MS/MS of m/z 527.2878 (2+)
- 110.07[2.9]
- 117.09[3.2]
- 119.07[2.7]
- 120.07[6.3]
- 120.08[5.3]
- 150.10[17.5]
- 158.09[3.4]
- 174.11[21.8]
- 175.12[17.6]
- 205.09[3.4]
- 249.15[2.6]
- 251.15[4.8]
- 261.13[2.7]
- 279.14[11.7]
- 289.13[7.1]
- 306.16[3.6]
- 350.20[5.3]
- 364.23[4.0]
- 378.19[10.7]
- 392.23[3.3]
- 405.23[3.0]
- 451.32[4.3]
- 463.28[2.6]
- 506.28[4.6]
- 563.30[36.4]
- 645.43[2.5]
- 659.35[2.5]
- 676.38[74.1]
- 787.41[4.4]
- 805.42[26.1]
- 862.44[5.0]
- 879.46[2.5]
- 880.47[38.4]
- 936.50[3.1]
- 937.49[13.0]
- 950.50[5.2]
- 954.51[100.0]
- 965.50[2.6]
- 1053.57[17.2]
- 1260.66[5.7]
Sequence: (tmtpro)-EGGISMR
Confidence: 95%
Mods: a TMTpro tag on the N-terminus | Formula: C37[13C]7H77N11[15N]2O14S | Intensity explained: 19% | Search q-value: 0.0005 | Neutral mass: 1052.561 Da | Order taken from the database: E1-G2, I4-S5
Annotated peaks:
ion	m/z
y1-NH3	158.09
y1	175.12
y2-NH3	289.13
y2	306.16
a2	463.28
y4	506.28
y5	563.30
b6	879.46
parent	1053.57

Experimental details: organism=Rattus norvegicus. Experimental condition: material: hippocampus; time: young adult (8 weeks old at start); tmt mix: ethanol gavage and water gavage rats; fraction: 17. For digestion, trypsin was used. Spectra from Q Exactive HF.